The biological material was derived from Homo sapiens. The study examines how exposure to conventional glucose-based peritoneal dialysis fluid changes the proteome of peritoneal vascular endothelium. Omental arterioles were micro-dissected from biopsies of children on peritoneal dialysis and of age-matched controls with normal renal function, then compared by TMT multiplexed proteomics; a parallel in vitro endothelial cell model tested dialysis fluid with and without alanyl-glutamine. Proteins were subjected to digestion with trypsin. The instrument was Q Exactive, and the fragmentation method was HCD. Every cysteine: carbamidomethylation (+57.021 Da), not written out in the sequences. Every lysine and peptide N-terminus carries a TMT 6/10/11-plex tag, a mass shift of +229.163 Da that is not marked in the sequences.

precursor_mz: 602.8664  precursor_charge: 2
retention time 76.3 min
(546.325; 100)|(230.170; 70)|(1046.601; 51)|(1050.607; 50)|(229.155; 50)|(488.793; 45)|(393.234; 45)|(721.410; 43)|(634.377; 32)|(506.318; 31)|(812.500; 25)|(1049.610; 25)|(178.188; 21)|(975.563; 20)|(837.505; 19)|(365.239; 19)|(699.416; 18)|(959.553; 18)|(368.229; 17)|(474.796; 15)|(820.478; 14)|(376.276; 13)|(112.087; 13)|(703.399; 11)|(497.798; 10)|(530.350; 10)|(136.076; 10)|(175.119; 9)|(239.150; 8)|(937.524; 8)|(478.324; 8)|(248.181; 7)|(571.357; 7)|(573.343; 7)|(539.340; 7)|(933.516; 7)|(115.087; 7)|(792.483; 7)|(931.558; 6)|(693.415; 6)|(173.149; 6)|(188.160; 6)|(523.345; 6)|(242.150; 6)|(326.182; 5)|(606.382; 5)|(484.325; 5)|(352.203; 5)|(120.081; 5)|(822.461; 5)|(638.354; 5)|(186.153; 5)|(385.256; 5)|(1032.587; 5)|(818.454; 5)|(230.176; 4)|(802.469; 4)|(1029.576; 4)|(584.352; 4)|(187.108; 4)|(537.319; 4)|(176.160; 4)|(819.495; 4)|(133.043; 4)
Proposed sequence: YLQSVRPL
Est. probability: 99%
Alternatives: n/a
Modified residues: only the fixed ones
Formula: C53[13C]4H94N13[15N]O14
Precursor error: +0.3 ppm
Backbone bonds with an ion: 7 of 7
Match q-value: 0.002
Protein's organism: Homo sapiens
Precursor neutral mass: 1203.718 Da
Residues whose order the peaks leave open: none
Ion assignments:
- 229.155: y2 +PL
- 385.256: y3 +R
- 484.325: y4 +V
- 571.357: y5 +S
- 699.416: y6 +Q
- 812.500: y7 +L
- 393.234: b1 +Y
- 506.318: b2 +L
- 634.377: b3 +Q
- 721.410: b4 +S
- 820.478: b5 +V
- 488.793: b6++ +R
- 537.319: b7++ +P
- 368.229: y3-NH3
- 703.399: b4-H2O
- 802.469: b5-H2O
- 959.553: b6-NH3
- 365.239: a1
- 478.324: a2
- 606.382: a3
- 693.415: a4
- 792.483: a5
- 187.108: int. SV
- 242.150: int. LQ
- 112.087: imm(R-NH3)
- 136.076: imm(Y)
- 230.170: intact tag